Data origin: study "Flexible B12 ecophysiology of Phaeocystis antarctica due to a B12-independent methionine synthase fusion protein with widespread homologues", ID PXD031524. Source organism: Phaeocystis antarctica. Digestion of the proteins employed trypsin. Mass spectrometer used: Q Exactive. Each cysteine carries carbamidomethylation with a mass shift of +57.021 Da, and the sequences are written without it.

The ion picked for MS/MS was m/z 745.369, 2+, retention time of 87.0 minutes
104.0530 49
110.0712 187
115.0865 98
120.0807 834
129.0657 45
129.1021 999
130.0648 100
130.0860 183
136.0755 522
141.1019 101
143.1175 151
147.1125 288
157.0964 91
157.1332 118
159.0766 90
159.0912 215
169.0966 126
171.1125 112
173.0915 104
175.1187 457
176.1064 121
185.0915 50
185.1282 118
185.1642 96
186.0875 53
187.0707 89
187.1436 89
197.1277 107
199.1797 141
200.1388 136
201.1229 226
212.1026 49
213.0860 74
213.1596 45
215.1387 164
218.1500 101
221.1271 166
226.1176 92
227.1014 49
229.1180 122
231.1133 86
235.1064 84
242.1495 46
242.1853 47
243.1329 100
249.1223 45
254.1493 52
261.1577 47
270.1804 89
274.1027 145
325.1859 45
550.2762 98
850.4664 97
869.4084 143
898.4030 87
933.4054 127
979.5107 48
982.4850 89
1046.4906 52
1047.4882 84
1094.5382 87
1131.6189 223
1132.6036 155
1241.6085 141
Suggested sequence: FTFDETQFSLVR (90%)
Modifications: none
Intensity explained: 21%
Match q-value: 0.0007
Protein: Uncharacterized protein (PANT1444_LOCUS21376, A0A7S0NGJ7)
Position in protein: 111-122
Protein's organism: Phaeocystis antarctica
Precursor neutral mass: 1488.723 Da
Stretches of unproven order: F1-T2, T6-V11
Assignments:
- y1, 175.12
- y7, 850.47
- y8, 979.51
- y9, 1094.54
- y10, 1241.61
- b2, 249.12
- b2-H2O, 231.11
- a2, 221.13
- immonium F, 120.08